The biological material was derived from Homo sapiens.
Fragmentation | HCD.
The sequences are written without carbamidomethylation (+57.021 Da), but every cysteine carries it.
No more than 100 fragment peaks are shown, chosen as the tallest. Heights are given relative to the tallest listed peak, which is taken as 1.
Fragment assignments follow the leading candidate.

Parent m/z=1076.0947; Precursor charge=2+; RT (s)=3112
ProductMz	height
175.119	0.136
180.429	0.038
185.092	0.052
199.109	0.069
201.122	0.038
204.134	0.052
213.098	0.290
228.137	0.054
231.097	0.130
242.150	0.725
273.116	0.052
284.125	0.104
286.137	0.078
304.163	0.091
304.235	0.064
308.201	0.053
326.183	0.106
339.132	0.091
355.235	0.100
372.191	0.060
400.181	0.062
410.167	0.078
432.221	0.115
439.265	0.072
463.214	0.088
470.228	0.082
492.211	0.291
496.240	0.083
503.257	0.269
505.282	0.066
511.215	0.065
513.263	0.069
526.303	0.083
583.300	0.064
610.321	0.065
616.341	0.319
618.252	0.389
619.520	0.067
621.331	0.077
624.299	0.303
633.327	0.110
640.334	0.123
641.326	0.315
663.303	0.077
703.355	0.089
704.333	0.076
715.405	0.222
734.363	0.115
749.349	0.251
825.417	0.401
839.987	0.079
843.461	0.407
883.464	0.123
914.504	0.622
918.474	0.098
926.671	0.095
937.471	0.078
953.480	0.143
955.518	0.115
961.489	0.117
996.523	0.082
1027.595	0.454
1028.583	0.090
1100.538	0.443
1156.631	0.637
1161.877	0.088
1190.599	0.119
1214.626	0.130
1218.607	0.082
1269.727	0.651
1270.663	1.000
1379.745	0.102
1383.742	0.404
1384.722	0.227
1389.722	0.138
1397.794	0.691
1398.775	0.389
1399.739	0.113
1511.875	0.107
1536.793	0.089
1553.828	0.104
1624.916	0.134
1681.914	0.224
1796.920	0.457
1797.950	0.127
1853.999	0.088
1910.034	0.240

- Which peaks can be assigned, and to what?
  y(1)+ +R at 175.12; y(2)+ +E at 304.16; y(3)+ +Q at 432.22; y(4)+ +A at 503.26; y(5)+ +L at 616.34; y(6)+ +V at 715.41; y(7)+ +Q at 843.46; y(8)+ +A at 914.50; y(9)+ +L at 1027.60; y(10)+ +E at 1156.63; y(11)+ +L at 1269.73; y(12)+ +Q at 1397.79; y(14)+ +NL at 1624.92; y(15)+ +G at 1681.91; y(17)+ +LN(deam) at 1910.03; y(17)++ at 955.52; b(2)+ +LQ at 242.15; b(3)+ +L at 355.24; b(6)+ +N(deam)GN at 641.33; y(12)-H2O+ at 1379.75; b(6)-NH3+ at 624.30; internal-LN(deam)GN at 400.18

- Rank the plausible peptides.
  LQLN(deam)GNLQLELAQVLAQER, 0.98